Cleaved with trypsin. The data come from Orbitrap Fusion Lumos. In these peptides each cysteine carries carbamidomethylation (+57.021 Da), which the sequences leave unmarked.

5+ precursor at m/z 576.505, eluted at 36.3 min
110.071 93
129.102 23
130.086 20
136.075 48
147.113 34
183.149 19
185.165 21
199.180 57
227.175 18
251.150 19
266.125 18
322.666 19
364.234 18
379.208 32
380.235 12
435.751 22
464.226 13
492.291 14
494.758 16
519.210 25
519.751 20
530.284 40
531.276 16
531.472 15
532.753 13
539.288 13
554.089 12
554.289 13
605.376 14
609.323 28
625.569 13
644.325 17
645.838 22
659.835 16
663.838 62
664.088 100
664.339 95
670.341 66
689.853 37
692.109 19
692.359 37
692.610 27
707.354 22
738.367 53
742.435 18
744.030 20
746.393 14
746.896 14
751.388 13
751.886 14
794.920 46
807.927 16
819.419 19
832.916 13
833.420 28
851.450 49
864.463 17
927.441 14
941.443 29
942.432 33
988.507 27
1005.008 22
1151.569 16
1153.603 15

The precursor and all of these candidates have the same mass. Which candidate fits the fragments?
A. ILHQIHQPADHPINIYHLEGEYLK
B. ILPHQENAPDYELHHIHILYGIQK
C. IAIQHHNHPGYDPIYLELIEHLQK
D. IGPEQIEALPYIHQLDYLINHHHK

Option: A; peptide: ILHQIHQPADHPINIYHLEGEYLK.

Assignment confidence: 99%
Ion assignments:
H immonium 110.071
y1-H2O 129.102
y1-NH3 130.086
Y immonium 136.075
y1 147.113
a2 199.180
b2 227.175
internal LH 251.150
internal HQ 266.125
b3 364.234
internal LHQ 379.208
b7(2+) 435.751
b4 492.291
y8(2+) 494.758
y13(3+) 530.284
b5 605.376
y5 609.323
b11(2+) 645.838
y17(3+) 670.341
y11(2+) 689.853
y6 738.367
b6 742.435
y12(2+) 746.393
y12(2+)+i 746.896
y13(2+) 794.920
b14(2+) 807.927
b21(3+) 819.419
y7 851.450
b15(2+) 864.463
y8 988.507
y17(2+) 1005.008
y9 1151.569
b10 1153.603